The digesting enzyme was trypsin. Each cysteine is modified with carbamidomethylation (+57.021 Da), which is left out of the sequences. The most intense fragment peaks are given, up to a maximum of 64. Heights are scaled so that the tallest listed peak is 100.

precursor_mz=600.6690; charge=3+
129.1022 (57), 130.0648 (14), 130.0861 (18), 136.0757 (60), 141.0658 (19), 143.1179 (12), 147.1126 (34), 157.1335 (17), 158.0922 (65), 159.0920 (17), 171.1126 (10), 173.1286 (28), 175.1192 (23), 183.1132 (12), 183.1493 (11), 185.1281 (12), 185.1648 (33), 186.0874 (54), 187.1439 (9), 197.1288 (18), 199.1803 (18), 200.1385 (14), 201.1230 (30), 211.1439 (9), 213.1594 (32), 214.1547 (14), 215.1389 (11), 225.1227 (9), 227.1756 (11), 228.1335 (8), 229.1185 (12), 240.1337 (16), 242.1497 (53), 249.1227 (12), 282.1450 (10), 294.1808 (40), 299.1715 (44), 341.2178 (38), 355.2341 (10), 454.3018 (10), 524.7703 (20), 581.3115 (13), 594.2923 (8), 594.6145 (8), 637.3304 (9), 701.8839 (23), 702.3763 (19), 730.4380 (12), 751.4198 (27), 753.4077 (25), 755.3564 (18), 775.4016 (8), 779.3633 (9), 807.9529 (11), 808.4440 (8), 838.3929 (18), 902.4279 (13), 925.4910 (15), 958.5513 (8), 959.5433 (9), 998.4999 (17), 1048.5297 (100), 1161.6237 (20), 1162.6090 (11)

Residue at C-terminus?
It is lysine (K).

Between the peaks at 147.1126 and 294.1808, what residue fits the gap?
It works out to 147.0682, which fits phenylalanine (F) (residue mass 147.0684).

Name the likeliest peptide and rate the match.
#1 NAIVLQLPIGKEDDFK	near certain

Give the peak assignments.
- 147.1126: y1
- 294.1808: y2
- 838.3929: y7
- 1048.5297: y9
- 524.7703: y9^2
- 1161.6237: y10
- 581.3115: y10^2
- 701.8839: y12^2
- 751.4198: y13^2
- 807.9529: y14^2
- 186.0874: b2
- 299.1715: b3
- 129.1022: y1-H2O
- 130.0861: y1-NH3
- 282.1450: b3-NH3
- 158.0922: a2
- 341.2178: int(VLQ)
- 355.2341: int(LQL)
- 454.3018: int(IVLQ)

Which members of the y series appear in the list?
y1, y2, y7, y9, y10, y12, y13 and y14.

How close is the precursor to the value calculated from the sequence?
The calculated m/z comes out at 600.6682, for an error of +1.3 ppm.

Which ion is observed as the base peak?
m/z 1048.5297, ion y9, the last 9 residues (PIGKEDDFK), charge 1+.